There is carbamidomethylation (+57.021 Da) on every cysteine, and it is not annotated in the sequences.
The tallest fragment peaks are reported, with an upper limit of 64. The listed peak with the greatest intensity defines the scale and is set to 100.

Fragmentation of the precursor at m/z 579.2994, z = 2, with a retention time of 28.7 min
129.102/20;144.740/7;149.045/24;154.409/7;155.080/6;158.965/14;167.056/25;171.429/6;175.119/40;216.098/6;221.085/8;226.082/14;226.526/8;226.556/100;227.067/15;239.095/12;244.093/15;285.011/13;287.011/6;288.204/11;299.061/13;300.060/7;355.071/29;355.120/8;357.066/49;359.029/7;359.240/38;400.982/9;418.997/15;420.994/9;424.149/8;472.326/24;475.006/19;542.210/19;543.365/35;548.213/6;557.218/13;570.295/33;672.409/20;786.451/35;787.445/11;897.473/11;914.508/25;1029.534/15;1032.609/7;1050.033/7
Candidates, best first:
#1 QDQNEALAIR, 0.95
#2 QDQNEALALR, 0.05
The sequence fits with Ile and with Leu.
Mods: none; Monoisotopic mass: 1156.5836 Da; Error: +0.5 ppm; Matched intensity: 41%; Bond coverage: 9 of 9; Measured neutral mass: 1156.584 Da
Annotation (first sequence): 175.119 is y1 | 359.240 is y3 | 786.451 is y7 | 543.365 is y5 | 570.295 is prec-18(2+) | 914.508 is y8 | 472.326 is y4 | 672.409 is y6 | 227.067 is b2-17 | 244.093 is b2 | 1029.534 is y9 | 226.082 is b2-18 | 288.204 is y2 | 897.473 is y8-17 | 216.098 is a2

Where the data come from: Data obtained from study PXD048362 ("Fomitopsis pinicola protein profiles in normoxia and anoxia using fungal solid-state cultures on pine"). Sample origin: Fomitopsis pinicola. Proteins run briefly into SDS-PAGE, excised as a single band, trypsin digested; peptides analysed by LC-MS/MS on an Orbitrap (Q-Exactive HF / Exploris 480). Protease used: trypsin. Tandem mass spectra were obtained on Orbitrap Exploris 480.